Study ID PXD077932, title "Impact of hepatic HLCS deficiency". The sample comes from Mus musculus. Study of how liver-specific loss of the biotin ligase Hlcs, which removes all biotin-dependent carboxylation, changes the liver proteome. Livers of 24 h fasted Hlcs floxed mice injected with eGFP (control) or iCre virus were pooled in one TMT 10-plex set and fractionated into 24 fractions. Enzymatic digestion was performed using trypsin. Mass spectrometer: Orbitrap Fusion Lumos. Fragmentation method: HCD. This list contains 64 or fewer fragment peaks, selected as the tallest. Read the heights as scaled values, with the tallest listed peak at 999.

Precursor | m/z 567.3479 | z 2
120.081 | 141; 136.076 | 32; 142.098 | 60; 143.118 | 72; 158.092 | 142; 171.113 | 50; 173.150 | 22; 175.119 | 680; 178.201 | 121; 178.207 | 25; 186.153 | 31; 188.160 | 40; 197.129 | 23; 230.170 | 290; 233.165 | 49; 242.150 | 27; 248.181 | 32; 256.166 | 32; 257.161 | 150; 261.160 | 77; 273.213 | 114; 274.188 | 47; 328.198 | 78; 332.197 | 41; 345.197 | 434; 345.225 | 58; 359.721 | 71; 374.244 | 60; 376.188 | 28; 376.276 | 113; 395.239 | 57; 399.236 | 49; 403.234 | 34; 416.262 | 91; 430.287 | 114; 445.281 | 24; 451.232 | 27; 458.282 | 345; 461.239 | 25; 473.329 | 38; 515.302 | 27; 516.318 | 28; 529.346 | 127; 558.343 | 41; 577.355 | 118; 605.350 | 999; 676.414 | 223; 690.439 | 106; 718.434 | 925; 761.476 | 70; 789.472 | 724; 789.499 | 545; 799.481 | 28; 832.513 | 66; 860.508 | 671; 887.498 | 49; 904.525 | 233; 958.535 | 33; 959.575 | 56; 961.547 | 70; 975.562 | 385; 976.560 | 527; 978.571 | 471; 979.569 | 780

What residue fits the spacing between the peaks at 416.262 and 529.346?
Between the peaks lies a gap of 113.084, matching leucine or isoleucine (L/I), for which the residue mass is 113.084.

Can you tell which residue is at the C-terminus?
Arginine, written R.

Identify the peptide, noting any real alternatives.
[TMT6plex]-DLFLAAVR
ID confidence: firm, 99%

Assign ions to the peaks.
120.08 (immonium F) | 143.12 (int. AV-CO) | 158.09 (y1-NH3) | 171.11 (int. AV) | 175.12 (y1) | 230.17 (cleaved tag) | 233.17 (int. LF-CO) | 242.15 (int. AAV) | 256.17 (int. LAA) | 257.16 (y2-NH3) | 261.16 (int. LF) | 274.19 (y2) | 328.20 (y3-NH3) | 332.20 (int. FLA) | 345.20 (b1) | 345.23 (y3) | 374.24 (int. LFL) | 399.24 (y4-NH3) | 403.23 (int. FLAA) | 416.26 (y4) | 430.29 (a2) | 445.28 (int. LFLA) | 458.28 (b2) | 529.35 (y5) | 558.34 (parent-H2O^2) | 577.36 (a3) | 605.35 (b3) | 676.41 (y6) | 690.44 (a4) | 718.43 (b4) | 761.48 (a5) | 789.47 (b5) | 789.50 (y7) | 832.51 (a6) | 860.51 (b6) | 959.58 (b7)

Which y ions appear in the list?
y1, y2, y3, y4, y5, y6 and y7.